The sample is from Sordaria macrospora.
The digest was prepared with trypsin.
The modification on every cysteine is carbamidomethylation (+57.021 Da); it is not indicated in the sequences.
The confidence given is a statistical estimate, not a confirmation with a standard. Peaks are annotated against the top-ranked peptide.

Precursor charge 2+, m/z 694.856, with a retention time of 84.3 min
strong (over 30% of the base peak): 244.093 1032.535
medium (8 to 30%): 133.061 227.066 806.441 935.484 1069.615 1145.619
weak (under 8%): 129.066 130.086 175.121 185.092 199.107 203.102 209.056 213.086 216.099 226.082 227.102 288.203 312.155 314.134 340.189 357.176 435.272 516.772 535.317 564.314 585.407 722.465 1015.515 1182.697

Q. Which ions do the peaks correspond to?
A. 175.12: y1 +R; 288.20: y2 +L; 435.27: y3 +F; 564.31: y4 +E; 806.44: y6 +LE; 935.48: y7 +E; 1032.54: y8 +P; 516.77: y8++; 1145.62: y9 +L; 244.09: b2 +DQ; 357.18: b3 +L; 1015.52: y8-NH3; 226.08: b2-H2O; 227.07: b2-NH3; 216.10: a2; 199.11: int PE-CO; 227.10: int PE; 340.19: int LPE

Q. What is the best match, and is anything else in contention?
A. DQLPELEEFLR (99%)

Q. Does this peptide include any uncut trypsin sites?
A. Zero missed sites.